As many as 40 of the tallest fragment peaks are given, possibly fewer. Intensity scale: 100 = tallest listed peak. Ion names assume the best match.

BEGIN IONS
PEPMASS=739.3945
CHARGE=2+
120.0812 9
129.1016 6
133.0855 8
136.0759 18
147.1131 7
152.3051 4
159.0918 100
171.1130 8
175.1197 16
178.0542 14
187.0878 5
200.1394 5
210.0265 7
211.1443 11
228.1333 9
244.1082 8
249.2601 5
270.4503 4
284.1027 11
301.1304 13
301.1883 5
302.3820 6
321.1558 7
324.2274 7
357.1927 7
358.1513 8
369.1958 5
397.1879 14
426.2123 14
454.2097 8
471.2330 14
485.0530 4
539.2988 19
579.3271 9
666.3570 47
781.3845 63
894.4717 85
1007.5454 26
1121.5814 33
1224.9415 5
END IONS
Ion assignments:
mz,ion
175.12,y1
579.33,y5
666.36,y6
781.38,y7
894.47,y8
1007.55,y9
1121.58,y10
171.11,b2
357.19,b3
471.23,b4
321.16,y2-NH3
454.21,b4-NH3
200.14,internal NL-CO
228.13,internal NL
244.11,internal GW
301.13,internal WN
358.15,internal GWN
136.08,Y immonium
159.09,W immonium
Proposed sequence: LGWNLLDSGALYR - very high, 99%
Elemental formula: C68H104N18O19; Precursor mass error: +1.3 ppm; Share of listed intensity explained: 74%; Backbone bonds with an ion: 8 of 12; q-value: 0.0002; Stretches of unproven order: L1-G2, G9-Y12

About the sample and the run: Proteins were proteolysed with trypsin. What were the spectra measured on? Orbitrap Fusion. Fragment m/z values are singly charged equivalents where a charge could be assigned, and as recorded otherwise.